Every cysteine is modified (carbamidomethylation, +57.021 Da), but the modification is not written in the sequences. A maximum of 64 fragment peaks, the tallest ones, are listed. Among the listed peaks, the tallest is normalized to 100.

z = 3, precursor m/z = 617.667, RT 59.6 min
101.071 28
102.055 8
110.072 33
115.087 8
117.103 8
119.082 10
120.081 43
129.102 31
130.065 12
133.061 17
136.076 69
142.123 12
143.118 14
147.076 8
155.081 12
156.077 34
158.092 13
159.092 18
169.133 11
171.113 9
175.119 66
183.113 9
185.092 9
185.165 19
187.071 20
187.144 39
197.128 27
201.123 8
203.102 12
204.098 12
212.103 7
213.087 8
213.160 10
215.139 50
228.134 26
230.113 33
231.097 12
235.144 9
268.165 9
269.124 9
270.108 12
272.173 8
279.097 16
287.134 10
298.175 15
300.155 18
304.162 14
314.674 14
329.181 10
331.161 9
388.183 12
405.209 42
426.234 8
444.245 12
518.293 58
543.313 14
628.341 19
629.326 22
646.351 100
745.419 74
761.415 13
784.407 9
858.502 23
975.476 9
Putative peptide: LTTQVYDATLVQLTER
Confidence: 99%
Formula: C81H135N21O28
Monoisotopic mass: 1849.9785 Da
Matched intensity: 70%
Source protein: NAD(P)H-quinone oxidoreductase chain 4 2 (ndhD2, Q31LR3)
Position in protein: 485-500
Species: Synechococcus elongatus
Explained peaks:
101.071 immonium Q
102.055 immonium E
136.076 immonium Y
158.092 y1-NH3
175.119 y1
185.092 int TT-H2O
185.165 int LV-CO
187.071 int DA
187.144 a2
197.128 b2-H2O
203.102 int TT
212.103 int TQ-H2O
213.087 int TE-H2O
213.160 int LV
215.139 b2
228.134 int QV
230.113 int TQ
231.097 int TE
279.097 int YD
287.134 y2-NH3
298.175 b3-H2O
304.162 y2
314.674 y5-H2O++
329.181 int TQV
331.161 int TTQ
388.183 y3-NH3
405.209 y3
426.234 b4-H2O
444.245 b4
518.293 y4
543.313 b5
628.341 y5-H2O
629.326 y5-NH3
646.351 y5
745.419 y6
858.502 y7
975.476 b9-H2O

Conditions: Sampled organism(s): Synechococcus elongatus PCC 7942 = FACHB-805. Conditions of this sample: strain: PCC 7942; material: isolated thylakoid membranes; genotype: wild type; medium: BG11; treatment: growth light (40 µmol photons m-2 s-1); time: 14 days. Proteolytic enzyme: trypsin. The peptides were measured on Q Exactive.